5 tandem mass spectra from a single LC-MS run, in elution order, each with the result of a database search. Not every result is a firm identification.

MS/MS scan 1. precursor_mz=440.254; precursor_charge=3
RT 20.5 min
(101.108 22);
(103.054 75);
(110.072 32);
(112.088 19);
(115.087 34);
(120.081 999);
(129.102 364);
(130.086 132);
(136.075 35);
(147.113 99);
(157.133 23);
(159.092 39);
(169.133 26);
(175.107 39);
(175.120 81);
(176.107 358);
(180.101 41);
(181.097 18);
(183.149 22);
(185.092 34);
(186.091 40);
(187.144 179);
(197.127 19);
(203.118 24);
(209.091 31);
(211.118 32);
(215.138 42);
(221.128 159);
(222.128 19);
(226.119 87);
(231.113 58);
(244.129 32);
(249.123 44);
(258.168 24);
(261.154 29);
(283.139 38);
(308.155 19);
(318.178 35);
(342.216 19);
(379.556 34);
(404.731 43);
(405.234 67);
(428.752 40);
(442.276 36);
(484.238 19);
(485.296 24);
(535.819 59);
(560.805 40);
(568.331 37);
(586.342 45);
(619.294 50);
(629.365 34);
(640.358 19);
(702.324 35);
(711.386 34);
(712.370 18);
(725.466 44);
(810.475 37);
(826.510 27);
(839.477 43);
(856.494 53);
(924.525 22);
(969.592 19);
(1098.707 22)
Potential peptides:
1. FTTIARPTIGNK: 0.99
Calculated monoisotopic mass: 1317.7405 Da
Intensity explained: 60%
Organism: Homo sapiens
Termini: one end was not made by the enzyme
Identified fragments:
101.108,imm(K)
112.088,imm(R-NH3)
120.081,imm(F)
129.102,y1-H2O
130.086,y1-NH3
147.113,y1
187.144,int TI-CO
197.127,int TI-H2O
215.138,int TI
221.128,a2
231.113,b2-H2O
244.129,y2-NH3
249.123,b2
261.154,y2
318.178,y3
428.752,y8(2+)
442.276,int TIAR
485.296,y9(2+)
535.819,y10(2+)
586.342,y11(2+)
629.365,y6
839.477,y8-NH3
856.494,y8
969.592,y9

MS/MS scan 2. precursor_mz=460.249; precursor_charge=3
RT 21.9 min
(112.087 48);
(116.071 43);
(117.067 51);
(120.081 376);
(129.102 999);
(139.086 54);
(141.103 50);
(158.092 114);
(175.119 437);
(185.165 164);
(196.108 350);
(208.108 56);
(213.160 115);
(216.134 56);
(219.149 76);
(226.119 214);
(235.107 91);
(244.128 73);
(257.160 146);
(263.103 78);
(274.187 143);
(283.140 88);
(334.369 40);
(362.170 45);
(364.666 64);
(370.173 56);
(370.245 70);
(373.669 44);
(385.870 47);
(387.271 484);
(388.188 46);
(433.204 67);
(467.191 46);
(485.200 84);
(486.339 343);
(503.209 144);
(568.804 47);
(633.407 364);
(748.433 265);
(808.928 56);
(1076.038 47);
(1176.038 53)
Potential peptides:
1. (fo)-SKGSDKDFVIVR: 0.90
Calculated monoisotopic mass: 1377.7252 Da
Intensity explained: 66%
Organism: Homo sapiens
Identified fragments:
112.087,imm(R-NH3)
120.081,imm(F)
158.092,y1-NH3
175.119,y1
185.165,int VI-CO
213.160,int VI
216.134,a2
226.119,b2-H2O
235.107,int DF-CO
244.128,b2
257.160,y2-NH3
263.103,int DF
274.187,y2
283.140,b3-H2O
362.170,int DFV
364.666,b7-H2O(2+)
370.173,b4-H2O
370.245,y3-NH3
373.669,b7(2+)
387.271,y3
485.200,b5-H2O
486.339,y4
503.209,b5
633.407,y5
748.433,y6

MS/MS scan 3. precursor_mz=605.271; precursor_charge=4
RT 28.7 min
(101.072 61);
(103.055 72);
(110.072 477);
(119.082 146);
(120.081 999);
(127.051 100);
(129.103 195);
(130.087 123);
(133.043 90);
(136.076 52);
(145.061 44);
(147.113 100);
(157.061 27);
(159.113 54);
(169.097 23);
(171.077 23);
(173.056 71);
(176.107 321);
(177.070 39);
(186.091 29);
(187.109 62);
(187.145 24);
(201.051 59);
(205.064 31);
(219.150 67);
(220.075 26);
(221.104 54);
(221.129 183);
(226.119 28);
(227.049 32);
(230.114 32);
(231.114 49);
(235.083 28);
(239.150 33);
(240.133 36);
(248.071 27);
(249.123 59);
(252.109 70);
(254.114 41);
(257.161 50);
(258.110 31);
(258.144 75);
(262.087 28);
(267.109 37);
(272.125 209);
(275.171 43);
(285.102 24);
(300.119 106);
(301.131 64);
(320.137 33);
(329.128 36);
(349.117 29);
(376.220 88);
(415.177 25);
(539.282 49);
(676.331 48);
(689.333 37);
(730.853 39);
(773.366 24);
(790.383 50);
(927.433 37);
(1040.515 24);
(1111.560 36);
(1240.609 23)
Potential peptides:
1. (fo)-GDVFTC(cam)SVM(ox)HEALHNHYTQK: 0.65
2. GDVFT(fo)C(cam)SVM(ox)HEALHNHYTQK: 0.05
3. none of these: 0.30
Identified fragments (first sequence):
101.072,imm(Q)
110.072,imm(H)
120.081,imm(F)
129.103,y1-H2O
130.087,y1-NH3
133.043,imm(C(cam))
136.076,imm(Y)
147.113,y1
159.113,int SV-CO
169.097,int SV-H2O
173.056,a2
187.109,int SV
201.051,b2
220.075,int C(cam)S-CO
221.129,int FT-CO
226.119,y5(3+)
230.114,int TQ
231.114,int FT-H2O
248.071,int C(cam)S
249.123,int FT
252.109,int HN
257.161,y2-H2O
258.144,y2-NH3
262.087,int TC(cam)
267.109,int HE
272.125,a3
275.171,y2
285.102,int M(ox)H
300.119,b3
301.131,int HY
349.117,int TC(cam)S
376.220,y3
539.282,y4
676.331,y5
689.333,y11(2+)
773.366,y6-NH3
790.383,y6
927.433,y7
1040.515,y8
1111.560,y9
1240.609,y10

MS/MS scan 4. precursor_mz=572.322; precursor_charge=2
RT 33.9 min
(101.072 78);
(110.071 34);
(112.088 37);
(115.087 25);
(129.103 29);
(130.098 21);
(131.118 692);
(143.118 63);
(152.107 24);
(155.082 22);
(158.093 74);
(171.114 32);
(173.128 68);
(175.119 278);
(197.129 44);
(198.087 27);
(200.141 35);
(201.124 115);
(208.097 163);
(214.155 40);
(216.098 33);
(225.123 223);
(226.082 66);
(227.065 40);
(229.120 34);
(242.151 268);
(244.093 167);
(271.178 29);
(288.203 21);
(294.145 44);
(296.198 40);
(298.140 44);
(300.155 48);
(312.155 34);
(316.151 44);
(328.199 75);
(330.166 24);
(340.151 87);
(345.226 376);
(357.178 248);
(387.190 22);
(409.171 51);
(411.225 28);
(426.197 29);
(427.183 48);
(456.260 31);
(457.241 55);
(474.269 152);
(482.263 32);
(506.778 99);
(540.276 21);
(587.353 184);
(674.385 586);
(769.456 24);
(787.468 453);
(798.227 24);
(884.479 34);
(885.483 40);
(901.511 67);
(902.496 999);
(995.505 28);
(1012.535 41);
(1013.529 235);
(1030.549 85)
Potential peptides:
1. LQN(deam)LSLEGLR: 0.99
Calculated monoisotopic mass: 1142.6295 Da
Intensity explained: 77%
Organism: Homo sapiens
Identified fragments:
101.072,imm(Q)
112.088,imm(R-NH3)
143.118,int GL-CO
158.093,y1-NH3
171.114,int GL
173.128,int LS-CO
175.119,y1
201.124,int LS
214.155,a2
216.098,int QN(deam)-CO
225.123,b2-NH3
229.120,int N(deam)L
242.151,b2
244.093,int QN(deam)
271.178,y2-NH3
288.203,y2
298.140,int N(deam)LS-H2O
300.155,int LEG
312.155,int SLE-H2O
316.151,int N(deam)LS
328.199,y3-NH3
330.166,int SLE
340.151,b3-NH3
345.226,y3
357.178,b3
387.190,int SLEG
456.260,y4-H2O
457.241,y4-NH3
474.269,y4
506.778,y9-H2O(2+)
587.353,y5
674.385,y6
769.456,y7-H2O
787.468,y7
884.479,y8-H2O
902.496,y8
1012.535,y9-H2O
1013.529,y9-NH3
1030.549,y9

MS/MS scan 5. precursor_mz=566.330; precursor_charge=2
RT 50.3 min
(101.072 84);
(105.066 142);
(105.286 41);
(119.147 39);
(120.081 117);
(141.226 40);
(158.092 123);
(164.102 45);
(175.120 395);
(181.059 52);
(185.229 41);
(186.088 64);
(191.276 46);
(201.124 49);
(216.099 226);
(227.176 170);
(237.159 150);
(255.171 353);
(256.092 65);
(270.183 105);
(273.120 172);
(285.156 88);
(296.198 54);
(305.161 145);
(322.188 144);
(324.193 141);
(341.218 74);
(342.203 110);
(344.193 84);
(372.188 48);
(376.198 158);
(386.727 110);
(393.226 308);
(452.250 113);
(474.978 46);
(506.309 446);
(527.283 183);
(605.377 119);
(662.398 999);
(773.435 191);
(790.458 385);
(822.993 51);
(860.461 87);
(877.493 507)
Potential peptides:
1. (fo)-LLSQGVIAFR: 0.90
Calculated monoisotopic mass: 1130.6448 Da
Intensity explained: 88%
Organism: Homo sapiens
Identified fragments:
101.072,imm(Q)
120.081,imm(F)
158.092,y1-NH3
175.120,y1
186.088,int QG
201.124,int LS
216.099,int SQ
227.176,a2
237.159,b2-H2O
255.171,b2
270.183,int GVI
273.120,int SQG
285.156,int QGV
305.161,y2-NH3
322.188,y2
324.193,b3-H2O
341.218,int GVIA
342.203,b3
372.188,int SQGV
376.198,y3-NH3
393.226,y3
452.250,b4-H2O
506.309,y4
527.283,b5
605.377,y5
662.398,y6
773.435,y7-NH3
790.458,y7
860.461,y8-NH3
877.493,y8

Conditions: This sample is of Homo sapiens origin. Conditions of this sample: strain: HEK293T; material: immunoprecipitate from cells; treatment: anti-Flag pull-down. Digestion was done with trypsin. Acquired on Q Exactive HF with HCD.